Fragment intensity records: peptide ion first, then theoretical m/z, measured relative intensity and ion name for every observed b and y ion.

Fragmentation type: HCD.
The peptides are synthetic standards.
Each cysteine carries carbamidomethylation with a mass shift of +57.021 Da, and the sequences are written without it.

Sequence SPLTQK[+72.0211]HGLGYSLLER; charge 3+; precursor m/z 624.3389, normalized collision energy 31
<peaks>
    175.119[63] y1
    185.092[96] b2
    265.668[1] y4 2+
    298.176[42] b3
    304.162[11] y2
    309.184[4] y5 2+
    364.203[3] b6 2+
    390.716[1] y6 2+
    399.224[15] b4
    417.246[27] y3
    432.732[9] b7 2+
    461.243[24] b8 2+
    475.769[4] y8 2+
    504.280[21] y9 2+
    517.785[3] b9 2+
    530.330[25] y4
    546.296[11] b10 2+
    572.809[28] y10 2+
    617.362[46] y5
    627.828[1] b11 2+
    671.344[1] b12 2+
    672.867[29] y11 2+
    727.398[5] b6
    727.886[9] b13 2+
    736.896[14] y12 2+
    780.425[24] y6
    787.420[100] y13 2+
    837.446[72] y7
    843.962[53] y14 2+
    848.949[1] b15 2+
    892.489[8] y15 2+
    921.479[3] b8
    950.531[15] y8
    1007.552[69] y9
    1034.563[1] b9
    1091.584[6] b10
    1144.611[28] y10
    1344.727[9] y11
</peaks>

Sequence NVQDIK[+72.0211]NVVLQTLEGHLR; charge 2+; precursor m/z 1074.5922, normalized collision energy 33
<peaks>
    175.119[38] y1
    214.119[54] b2
    288.203[11] y2
    342.177[24] b3
    457.204[65] b4
    482.283[52] y4
    570.288[18] b5
    611.326[16] y5
    724.410[10] y6
    770.404[11] b6
    825.458[47] y7
    953.516[41] y8
    983.516[14] b8
    1066.600[98] y9
    1165.669[100] y10
    1264.737[46] y11
    1378.780[90] y12
    1578.896[76] y13
    1807.007[18] y15
</peaks>

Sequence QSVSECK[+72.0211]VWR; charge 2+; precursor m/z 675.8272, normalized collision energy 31
<peaks>
    175.119[100] y1
    216.098[39] b2
    315.166[5] b3
    361.198[48] y2
    402.198[7] b4
    460.267[24] y3
    518.748[2] y7 2+
    660.383[13] y4
    949.456[5] y6
    990.456[5] b8
    1176.535[1] b9
</peaks>

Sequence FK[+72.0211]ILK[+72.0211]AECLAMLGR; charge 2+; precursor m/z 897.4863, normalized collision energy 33
<peaks>
    175.119[12] y1
    232.140[12] y2
    345.224[11] y3
    348.192[100] b2
    461.276[43] b3
    476.265[11] y4
    547.302[10] y5
    574.360[7] b4
    660.386[5] y6
    723.894[2] y12 2+
    774.476[3] b5
    845.513[1] b6
</peaks>

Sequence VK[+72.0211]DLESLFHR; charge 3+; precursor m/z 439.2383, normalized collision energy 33
<peaks>
    156.593[6] y2 2+
    175.119[57] y1
    230.127[10] y3 2+
    286.669[4] y4 2+
    300.192[24] b2
    312.178[50] y2
    330.185[2] y5 2+
    394.706[3] y6 2+
    415.219[53] b3
    429.234[14] b7 2+
    459.246[100] y3
    508.762[2] y8 2+
    528.303[10] b4
    572.330[27] y4
    608.820[4] y9 2+
    657.345[4] b5
    659.362[62] y5
    744.377[2] b6
    788.405[36] y6
    901.489[20] y7
    1016.516[17] y8
</peaks>

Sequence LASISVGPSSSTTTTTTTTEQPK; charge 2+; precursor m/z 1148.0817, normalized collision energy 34
<peaks>
    147.113[58] y1
    185.128[42] b2
    244.166[64] y2
    272.160[100] b3
    804.410[50] y7
    1208.600[86] y11
    1667.797[63] y16
    1724.818[76] y17
</peaks>

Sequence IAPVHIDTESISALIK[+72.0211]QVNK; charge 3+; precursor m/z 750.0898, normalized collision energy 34
<peaks>
    131.081[6] y2 2+
    147.113[29] y1
    185.128[39] b2
    261.156[49] y2
    360.224[30] y3
    401.245[9] y6 2+
    488.283[36] y4
    488.759[5] b9 2+
    518.309[17] b5
    532.275[11] b10 2+
    631.393[19] b6
    632.333[14] b12 2+
    688.399[100] y5
    746.420[6] b7
    801.483[91] y6
    847.467[6] b8
    914.567[50] y7
    976.510[27] b9
    985.604[28] y8
    1051.578[10] b19 2+
    1063.542[52] b10
    1072.636[61] y9
    1176.626[11] b11
    1185.720[5] y10
    1263.658[13] b12
    1334.695[14] b13
    1447.779[16] b14
    1560.863[7] b15
</peaks>

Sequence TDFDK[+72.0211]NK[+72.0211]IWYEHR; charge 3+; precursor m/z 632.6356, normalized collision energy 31
<peaks>
    156.593[3] y2 2+
    175.119[43] y1
    217.082[56] b2
    302.646[5] y4 2+
    312.178[41] y2
    364.150[1] b3
    395.685[4] y5 2+
    441.220[26] y3
    452.227[4] y6 2+
    479.177[4] b4
    497.230[15] b7 2+
    552.285[6] y7 2+
    604.284[62] y4
    609.307[3] y8 2+
    679.293[5] b5
    709.365[17] y9 2+
    766.878[13] y10 2+
    790.363[100] y5
    793.336[12] b6
    840.412[11] y11 2+
    897.926[5] y12 2+
    903.447[31] y6
    993.452[11] b7
    1103.563[11] y7
    1106.536[1] b8
    1217.606[10] y8
</peaks>

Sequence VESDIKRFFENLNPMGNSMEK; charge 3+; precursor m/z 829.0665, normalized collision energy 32
<peaks>
    147.113[11] y1
    229.118[2] b2
    276.155[4] y2
    316.150[2] b3
    407.196[3] y3
    447.196[5] y8 2+
    494.228[11] y4
    544.261[1] b5
    608.271[5] y5
    665.292[19] y6
    683.344[1] b11 2+
    796.333[4] y7
    796.907[1] b13 2+
    893.386[100] y8
    939.464[1] b16 2+
    975.526[1] b8
    1007.428[40] y9
    1105.522[1] b19 2+
    1120.513[6] y10
    1193.562[1] y20 2+
    1234.555[14] y11
    1363.598[9] y12
    1510.667[1] y13
</peaks>

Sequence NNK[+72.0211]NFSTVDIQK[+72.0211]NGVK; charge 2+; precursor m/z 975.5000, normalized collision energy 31
<peaks>
    147.113[24] y1
    229.093[25] b2
    246.181[2] y2
    303.203[23] y3
    417.246[45] y4
    429.209[100] b3
    543.252[32] b4
    617.362[38] y5
    690.321[28] b5
    745.420[65] y6
    761.399[3] y13 2+
    824.402[4] b13 2+
    858.504[20] y7
    861.457[3] y14 2+
    878.400[5] b7
    973.531[91] y8
    1072.600[34] y9
    1092.496[1] b9
    1173.647[39] y10
    1205.580[2] b10
    1260.679[90] y11
    1407.748[44] y12
    1521.791[45] y13
    1533.754[1] b12
    1647.797[2] b13
    1721.907[1] y14
</peaks>

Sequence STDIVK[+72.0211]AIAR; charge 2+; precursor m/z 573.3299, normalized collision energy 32
<peaks>
    175.119[41] y1
    189.087[27] b2
    246.156[32] y2
    304.114[70] b3
    315.700[5] y5 2+
    359.240[20] y3
    365.235[8] y6 2+
    417.198[13] b4
    421.777[1] y7 2+
    430.277[34] y4
    486.274[2] b9 2+
    516.266[5] b5
    630.393[80] y5
    716.383[3] b6
    729.462[100] y6
    787.420[3] b7
    842.546[27] y7
    957.573[50] y8
    971.541[3] b9
    1058.620[1] y9
</peaks>

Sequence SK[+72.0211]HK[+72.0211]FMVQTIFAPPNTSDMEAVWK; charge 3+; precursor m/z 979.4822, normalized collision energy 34
<peaks>
    147.113[24] y1
    288.155[9] b2
    333.192[34] y2
    425.214[14] b3
    432.261[7] y3
    503.298[6] y4
    565.787[8] b8 2+
    616.311[22] b9 2+
    625.330[18] b4
    639.295[11] y11 2+
    687.822[90] y12 2+
    763.381[7] y6
    772.399[31] b5
    903.439[35] b6
    965.440[11] y8
    1002.508[41] b7
    1130.566[17] b8
    1180.530[8] y10
    1231.614[10] b9
    1277.583[27] y11
    1344.698[8] b10
    1374.636[100] y12
    1445.673[10] y13
</peaks>